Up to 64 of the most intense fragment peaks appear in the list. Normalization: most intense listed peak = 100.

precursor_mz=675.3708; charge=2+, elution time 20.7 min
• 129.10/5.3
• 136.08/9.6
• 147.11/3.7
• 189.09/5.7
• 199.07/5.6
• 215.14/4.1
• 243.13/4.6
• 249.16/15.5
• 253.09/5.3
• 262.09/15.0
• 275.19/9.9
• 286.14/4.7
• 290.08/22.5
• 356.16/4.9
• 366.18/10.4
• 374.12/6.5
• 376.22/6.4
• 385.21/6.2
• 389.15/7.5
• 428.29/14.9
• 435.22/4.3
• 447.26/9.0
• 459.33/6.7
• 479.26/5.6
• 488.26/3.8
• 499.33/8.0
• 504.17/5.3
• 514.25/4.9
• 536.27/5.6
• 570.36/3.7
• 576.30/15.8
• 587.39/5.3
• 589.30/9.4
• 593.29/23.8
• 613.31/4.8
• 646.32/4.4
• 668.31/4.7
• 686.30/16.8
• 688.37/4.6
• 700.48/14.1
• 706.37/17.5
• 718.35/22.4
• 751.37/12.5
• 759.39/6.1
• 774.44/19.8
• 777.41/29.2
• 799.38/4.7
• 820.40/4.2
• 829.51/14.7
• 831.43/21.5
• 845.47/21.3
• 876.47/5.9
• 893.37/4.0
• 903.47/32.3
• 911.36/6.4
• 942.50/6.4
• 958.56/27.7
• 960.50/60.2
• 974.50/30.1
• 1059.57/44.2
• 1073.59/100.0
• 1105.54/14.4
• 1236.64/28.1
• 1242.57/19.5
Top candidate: LYDEELQALKK
ID confidence: high
Mods: none; Formula: C61H100N14O20; Monoisotopic mass: 1348.7238 Da; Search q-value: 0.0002; Source protein: ferredoxin--NADP(+) reductase (PPAR00522_LOCUS18055, A0A7S0YNY5); Location: 246-256; Observed mass: 1348.727 Da; Residues whose order the peaks leave open: A8-K10
Peak assignments: y1 = 147.11 | y4 = 459.33 | y5 = 587.39 | y6 = 700.48 | y7 = 829.51 | y8 = 958.56 | y9 = 1073.59 | y10 = 1236.64 | y1-H2O = 129.10 | y5-NH3 = 570.36 | a2 = 249.16 | internal-DEE = 374.12 | imm. Y = 136.08
Probably co-isolated: C(+57.02)EVDAVVEATAGK (2+), giving b2 = 290.08 | y4 = 376.22 | b3 = 389.15 | y5 = 447.26 | b4 = 504.17 | y6 = 576.30 | y8 = 774.44 | y9 = 845.47 | y10 = 960.50 | y11 = 1059.57

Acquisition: Sample species: Polytomella sp. SAG 198.80. Sample conditions: strain: SAG 198.80; material: cells; medium: HBP medium with butyrate (1 gC/L); time: exponential growth phase. Proteins were subjected to digestion with trypsin. Instrument for these spectra: Q Exactive HF.